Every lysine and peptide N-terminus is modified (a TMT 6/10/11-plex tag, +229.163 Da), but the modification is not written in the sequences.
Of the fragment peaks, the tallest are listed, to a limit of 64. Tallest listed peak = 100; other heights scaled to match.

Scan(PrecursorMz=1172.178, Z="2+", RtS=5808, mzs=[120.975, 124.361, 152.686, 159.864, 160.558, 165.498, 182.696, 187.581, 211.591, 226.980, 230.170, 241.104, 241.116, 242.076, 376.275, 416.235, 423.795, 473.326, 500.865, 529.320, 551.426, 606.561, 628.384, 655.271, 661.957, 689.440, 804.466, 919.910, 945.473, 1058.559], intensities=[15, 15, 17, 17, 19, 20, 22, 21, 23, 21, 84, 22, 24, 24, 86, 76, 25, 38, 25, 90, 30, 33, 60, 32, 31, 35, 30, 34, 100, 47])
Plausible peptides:
* GELVSDDLVVGIIDEAIK | 0.90
Modifications: only the fixed ones | Calculated monoisotopic mass: 2342.3350 Da | Intensity explained: 55% | Backbone bonds with an ion: 8 of 17 | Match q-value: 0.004 | Protein: adenylate kinase (KIW84_042018, A0A9D5AS10) | Protein positions: 85-102 | Neutral mass: 2342.341 Da | Order not shown by the fragments: G1-E2, S5-D7, V9-I13, E15-I17
Annotation:
| m/z | ion |
|---|---|
| 230.17 | cleaved tag |
| 376.28 | y1 |
| 416.24 | b2 |
| 529.32 | b3 |
| 628.38 | b4 |
| 689.44 | y4 |
| 804.47 | y5 |
| 945.47 | b7 |
| 1058.56 | b8 |

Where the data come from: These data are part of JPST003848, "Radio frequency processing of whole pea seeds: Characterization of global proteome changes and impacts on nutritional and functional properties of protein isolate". The sample was sourced from Lathyrus oleraceus subsp. oleraceus. Sample conditions: material: seed protein isolate. Digest: trypsin. Instrument and fragmentation method: Q Exactive, HCD.